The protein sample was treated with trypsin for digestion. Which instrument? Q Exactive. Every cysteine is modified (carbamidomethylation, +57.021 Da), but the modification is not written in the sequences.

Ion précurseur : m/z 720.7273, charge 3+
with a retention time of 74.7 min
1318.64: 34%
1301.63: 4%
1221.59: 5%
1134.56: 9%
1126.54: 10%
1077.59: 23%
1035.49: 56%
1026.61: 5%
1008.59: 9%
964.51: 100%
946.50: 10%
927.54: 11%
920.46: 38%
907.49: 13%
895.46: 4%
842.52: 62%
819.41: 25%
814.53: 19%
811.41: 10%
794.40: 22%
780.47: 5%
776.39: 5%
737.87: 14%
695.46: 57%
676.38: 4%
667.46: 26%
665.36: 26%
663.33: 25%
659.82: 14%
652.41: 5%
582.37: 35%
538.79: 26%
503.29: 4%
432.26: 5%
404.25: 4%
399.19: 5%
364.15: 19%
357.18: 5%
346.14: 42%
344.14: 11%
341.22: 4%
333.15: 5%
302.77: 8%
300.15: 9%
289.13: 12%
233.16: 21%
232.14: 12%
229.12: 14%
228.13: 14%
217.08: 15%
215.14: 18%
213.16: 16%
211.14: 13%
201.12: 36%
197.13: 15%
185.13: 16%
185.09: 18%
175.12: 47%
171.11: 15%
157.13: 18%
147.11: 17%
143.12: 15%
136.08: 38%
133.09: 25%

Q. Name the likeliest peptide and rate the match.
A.
#1 RVVLNIFPSVDTGVCAASVR	almost certain

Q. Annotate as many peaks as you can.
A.
mz,ion
175.12,y1
432.26,y4
503.29,y5
663.33,y6
819.41,y8
920.46,y9
1035.49,y10
1134.56,y11
1221.59,y12
1318.64,y13
659.82,y13^2
582.37,b5
695.46,b6
842.52,b7
1026.61,b9
1301.63,y13-NH3
1008.59,b9-H2O
667.46,a6
814.53,a7
341.22,internal LNI
399.19,internal PSVD

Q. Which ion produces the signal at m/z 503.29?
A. It is y5 at m/z 503.29: the last 5 residues (AASVR), charge 1+.

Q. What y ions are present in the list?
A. y1, y4, y5, y6, y8, y9, y10, y11, y12 and y13.

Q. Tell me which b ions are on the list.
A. b5, b6, b7 and b9.

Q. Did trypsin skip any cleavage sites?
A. After R1; 1 in total.